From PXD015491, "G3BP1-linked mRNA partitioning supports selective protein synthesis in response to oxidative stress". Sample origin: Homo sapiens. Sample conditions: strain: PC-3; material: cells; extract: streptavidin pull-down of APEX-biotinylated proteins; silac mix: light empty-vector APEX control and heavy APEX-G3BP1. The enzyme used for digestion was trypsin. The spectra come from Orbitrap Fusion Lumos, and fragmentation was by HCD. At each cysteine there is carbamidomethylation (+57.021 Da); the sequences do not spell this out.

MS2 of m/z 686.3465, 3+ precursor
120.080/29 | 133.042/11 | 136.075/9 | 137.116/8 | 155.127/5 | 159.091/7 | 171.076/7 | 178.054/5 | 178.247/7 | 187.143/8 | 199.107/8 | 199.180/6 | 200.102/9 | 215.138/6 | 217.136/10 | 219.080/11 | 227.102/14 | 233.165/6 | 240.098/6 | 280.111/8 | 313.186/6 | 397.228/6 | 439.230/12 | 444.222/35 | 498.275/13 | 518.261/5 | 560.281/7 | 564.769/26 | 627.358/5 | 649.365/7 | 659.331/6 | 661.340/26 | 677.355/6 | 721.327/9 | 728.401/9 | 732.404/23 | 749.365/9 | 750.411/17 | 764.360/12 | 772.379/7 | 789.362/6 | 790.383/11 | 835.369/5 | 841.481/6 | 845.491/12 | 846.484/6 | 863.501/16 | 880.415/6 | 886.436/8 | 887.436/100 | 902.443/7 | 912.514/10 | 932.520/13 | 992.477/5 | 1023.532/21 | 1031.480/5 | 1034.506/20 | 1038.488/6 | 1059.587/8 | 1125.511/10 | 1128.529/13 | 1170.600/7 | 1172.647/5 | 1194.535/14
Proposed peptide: ITHSPLTICFPEYTGANK[Label:13C(6)15N(2)] (confidence 99%)
Elemental formula: C86[13C]6H141N21[15N]2O28S
Precursor error: -0.1 ppm
Share of listed intensity explained: 60%
Bonds covered: 12 of 17
Fragment ions:
- 155.127: y1
- 397.228: y4
- 498.275: y5
- 661.340: y6
- 790.383: y7
- 887.436: y8
- 444.222: y8++
- 1034.506: y9
- 1194.535: y10
- 215.138: b2
- 439.230: b4
- 649.365: b6
- 750.411: b7
- 863.501: b8
- 1023.532: b9
- 1170.600: b10
- 137.116: y1-H2O
- 772.379: y7-H2O
- 732.404: b7-H2O
- 845.491: b8-H2O
- 187.143: a2
- 199.107: int(PE-CO)
- 227.102: int(PE)
- 120.080: imm. F
- 133.042: imm. C(cam)
- 136.075: imm. Y